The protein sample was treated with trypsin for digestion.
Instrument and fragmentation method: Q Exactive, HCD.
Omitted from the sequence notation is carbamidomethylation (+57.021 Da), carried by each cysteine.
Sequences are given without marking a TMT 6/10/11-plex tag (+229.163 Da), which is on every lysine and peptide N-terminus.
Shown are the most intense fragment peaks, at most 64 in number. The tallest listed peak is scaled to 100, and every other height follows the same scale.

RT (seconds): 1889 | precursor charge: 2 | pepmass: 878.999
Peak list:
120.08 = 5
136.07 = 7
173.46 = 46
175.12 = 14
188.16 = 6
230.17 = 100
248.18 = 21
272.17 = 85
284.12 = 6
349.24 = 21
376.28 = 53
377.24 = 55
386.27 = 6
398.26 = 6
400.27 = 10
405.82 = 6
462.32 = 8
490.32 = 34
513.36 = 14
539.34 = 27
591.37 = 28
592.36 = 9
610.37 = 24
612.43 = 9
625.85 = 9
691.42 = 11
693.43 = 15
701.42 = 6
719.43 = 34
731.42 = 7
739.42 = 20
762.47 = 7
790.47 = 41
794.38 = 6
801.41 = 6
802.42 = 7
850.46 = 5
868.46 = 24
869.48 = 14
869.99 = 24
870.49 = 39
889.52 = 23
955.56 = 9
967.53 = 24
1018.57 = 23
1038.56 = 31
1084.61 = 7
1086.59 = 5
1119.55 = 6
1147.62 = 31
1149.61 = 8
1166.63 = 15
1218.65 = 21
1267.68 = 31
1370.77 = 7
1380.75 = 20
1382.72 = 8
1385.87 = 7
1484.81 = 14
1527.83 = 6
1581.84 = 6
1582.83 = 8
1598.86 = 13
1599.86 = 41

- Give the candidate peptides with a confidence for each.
  FLTQAVEEAYK 0.99

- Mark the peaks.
  230.17 tag ion; 377.24 b1; 376.28 y1; 790.47 b5; 870.49 p-17^2+; 719.43 b4; 490.32 b2; 1267.68 y9; 1038.56 y7; 1147.62 b8; 591.37 b3; 539.34 y2; 610.37 y3; 967.53 y6; 869.99 p-18^2+; 868.46 y5; 1018.57 b7; 889.52 b6; 1218.65 b9; 349.24 a1; 1380.75 y10; 739.42 y4; 1166.63 y8; 592.36 y3-18; 462.32 a2; 1149.61 y8-17; 136.07 imm. Y; 762.47 a5; 701.42 b4-18; 850.46 y5-18; 120.08 imm. F

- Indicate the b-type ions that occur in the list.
  b1, b2, b3, b4, b5, b6, b7, b8 and b9.

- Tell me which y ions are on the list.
  y1, y2, y3, y4, y5, y6, y7, y8, y9 and y10.

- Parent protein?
  Guanosine deaminase (GSDA, Q94BU8), residues 33 to 43.

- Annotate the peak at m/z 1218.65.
  The peak at m/z 1218.65 comes from b9, that is, the first 9 residues (FLTQAVEEA), charge 1+.